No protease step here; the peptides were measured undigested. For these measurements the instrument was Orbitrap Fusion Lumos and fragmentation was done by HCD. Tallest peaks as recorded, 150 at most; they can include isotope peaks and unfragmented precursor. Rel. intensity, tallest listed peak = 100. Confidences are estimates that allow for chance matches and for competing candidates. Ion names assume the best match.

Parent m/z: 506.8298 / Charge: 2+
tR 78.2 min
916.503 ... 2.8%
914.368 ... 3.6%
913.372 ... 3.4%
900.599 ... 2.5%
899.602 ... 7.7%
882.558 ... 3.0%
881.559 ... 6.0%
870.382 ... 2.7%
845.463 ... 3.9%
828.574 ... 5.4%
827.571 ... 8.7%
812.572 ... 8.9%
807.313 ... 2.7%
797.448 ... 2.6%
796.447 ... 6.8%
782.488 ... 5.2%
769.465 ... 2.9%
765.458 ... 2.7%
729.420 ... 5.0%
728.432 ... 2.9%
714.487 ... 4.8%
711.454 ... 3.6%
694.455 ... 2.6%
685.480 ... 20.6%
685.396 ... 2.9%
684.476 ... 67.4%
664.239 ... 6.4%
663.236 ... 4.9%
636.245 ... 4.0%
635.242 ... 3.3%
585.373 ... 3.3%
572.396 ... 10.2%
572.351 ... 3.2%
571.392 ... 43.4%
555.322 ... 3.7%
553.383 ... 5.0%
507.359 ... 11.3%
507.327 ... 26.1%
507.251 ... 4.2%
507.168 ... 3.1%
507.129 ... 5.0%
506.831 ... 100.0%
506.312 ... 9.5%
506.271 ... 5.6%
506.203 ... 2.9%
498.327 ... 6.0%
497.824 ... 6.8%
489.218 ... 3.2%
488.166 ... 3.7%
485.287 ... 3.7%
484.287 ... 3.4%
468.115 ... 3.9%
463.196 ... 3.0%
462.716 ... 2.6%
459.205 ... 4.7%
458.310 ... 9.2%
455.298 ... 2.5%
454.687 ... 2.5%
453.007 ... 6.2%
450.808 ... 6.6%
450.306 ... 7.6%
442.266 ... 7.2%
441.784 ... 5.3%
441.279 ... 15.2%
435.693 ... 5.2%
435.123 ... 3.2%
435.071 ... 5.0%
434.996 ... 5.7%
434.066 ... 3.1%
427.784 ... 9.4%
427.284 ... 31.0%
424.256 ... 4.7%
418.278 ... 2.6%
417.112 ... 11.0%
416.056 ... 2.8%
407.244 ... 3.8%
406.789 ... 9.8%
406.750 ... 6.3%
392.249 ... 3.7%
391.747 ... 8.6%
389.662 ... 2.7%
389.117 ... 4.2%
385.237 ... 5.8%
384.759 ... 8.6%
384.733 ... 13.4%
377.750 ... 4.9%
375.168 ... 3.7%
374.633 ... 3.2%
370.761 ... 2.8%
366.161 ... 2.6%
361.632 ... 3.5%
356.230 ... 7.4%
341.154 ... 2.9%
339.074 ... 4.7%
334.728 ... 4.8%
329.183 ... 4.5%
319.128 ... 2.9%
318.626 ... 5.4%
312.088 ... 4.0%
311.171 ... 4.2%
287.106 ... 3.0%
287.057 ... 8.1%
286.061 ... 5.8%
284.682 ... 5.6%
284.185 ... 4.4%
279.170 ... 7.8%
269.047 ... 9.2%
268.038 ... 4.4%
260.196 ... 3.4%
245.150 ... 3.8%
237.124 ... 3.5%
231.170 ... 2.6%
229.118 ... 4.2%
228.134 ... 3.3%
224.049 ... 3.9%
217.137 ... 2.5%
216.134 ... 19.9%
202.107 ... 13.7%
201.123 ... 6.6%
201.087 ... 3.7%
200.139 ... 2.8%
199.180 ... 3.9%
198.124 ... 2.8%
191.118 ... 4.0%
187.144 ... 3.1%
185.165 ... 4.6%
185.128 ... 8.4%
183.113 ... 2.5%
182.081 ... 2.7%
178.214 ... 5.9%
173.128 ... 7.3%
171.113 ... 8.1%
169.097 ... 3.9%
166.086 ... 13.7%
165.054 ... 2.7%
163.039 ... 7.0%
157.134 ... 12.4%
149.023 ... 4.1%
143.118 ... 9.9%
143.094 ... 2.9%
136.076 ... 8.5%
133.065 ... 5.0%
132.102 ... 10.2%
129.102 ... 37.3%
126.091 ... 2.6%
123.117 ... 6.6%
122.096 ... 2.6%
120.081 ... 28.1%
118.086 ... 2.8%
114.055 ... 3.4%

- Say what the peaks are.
  132.102 -> y1; 231.170 -> y2; 458.310 -> y4; 571.392 -> y5; 684.476 -> y6; 812.572 -> y7; 406.789 -> y7(2+); 899.602 -> y8; 450.306 -> y8(2+); 114.055 -> b1; 201.087 -> b2; 329.183 -> b3; 442.266 -> b4; 711.454 -> b6; 356.230 -> b6(2+); 782.488 -> b7; 391.747 -> b7(2+); 881.559 -> b8; 441.279 -> b8(2+); 311.171 -> b3-H2O; 424.256 -> b4-H2O; 765.458 -> b7-NH3; 497.824 -> parent-H2O(2+); 506.831 -> parent(2+); 392.249 -> b7(2+) 13C; 441.784 -> b8(2+) 13C; 450.808 -> y8(2+) 13C; 498.327 -> parent-H2O(2+) 13C; 572.396 -> y5 13C; 685.480 -> y6 13C; 882.558 -> b8 13C; 900.599 -> y8 13C

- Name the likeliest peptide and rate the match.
    (+42.01)-ASKLLRAVI (99%)

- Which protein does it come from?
  Adenylate kinase 4, mitochondrial (AK4, P27144), residues 2 to 10.

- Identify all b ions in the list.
  b1, b2, b3, b4, b6, b7 and b8.

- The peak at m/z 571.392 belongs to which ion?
  m/z 571.392 is identified as y5, representing the last 5 residues (LRAVI), charge 1+.

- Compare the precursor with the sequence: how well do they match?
  Calculated m/z: 506.8293; error: +1.0 ppm.